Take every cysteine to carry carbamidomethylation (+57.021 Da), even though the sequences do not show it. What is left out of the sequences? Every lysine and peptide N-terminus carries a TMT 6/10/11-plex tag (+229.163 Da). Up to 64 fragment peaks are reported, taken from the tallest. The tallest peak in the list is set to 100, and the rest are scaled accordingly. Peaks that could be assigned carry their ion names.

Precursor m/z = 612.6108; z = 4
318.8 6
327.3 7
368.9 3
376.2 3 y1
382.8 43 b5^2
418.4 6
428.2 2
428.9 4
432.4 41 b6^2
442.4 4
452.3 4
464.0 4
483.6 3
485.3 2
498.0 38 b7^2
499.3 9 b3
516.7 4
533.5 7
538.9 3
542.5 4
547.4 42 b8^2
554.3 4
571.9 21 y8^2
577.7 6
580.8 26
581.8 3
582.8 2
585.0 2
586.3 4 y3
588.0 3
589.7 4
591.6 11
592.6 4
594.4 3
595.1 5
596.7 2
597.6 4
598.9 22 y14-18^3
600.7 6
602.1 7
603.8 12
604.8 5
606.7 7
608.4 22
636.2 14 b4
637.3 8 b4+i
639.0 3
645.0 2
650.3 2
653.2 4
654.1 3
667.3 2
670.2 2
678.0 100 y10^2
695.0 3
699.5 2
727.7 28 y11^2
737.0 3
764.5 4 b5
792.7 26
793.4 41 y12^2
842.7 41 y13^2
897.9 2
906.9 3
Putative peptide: GVLHQVMVPDSEALRIPK (99%)
Molecular formula: C104[13C]8H189N27[15N]2O29S; Precursor error: +0.2 ppm; Share of listed intensity explained: 64%; From protein: DnaJ homolog subfamily C member 11 (Dnajc11, Q5U458); Protein positions: 533-550; Organism: Mus musculus; Measured neutral mass: 2446.414 Da; Order not fixed by the main ion series: G1-L3, P9-D10, S11-R15, I16-P17

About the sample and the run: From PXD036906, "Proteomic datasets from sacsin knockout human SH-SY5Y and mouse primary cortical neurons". Taxon: Mus musculus. The proteins had been digested by trypsin. How were the ions fragmented? By CID. Fragment tolerance: 0.5 m/z.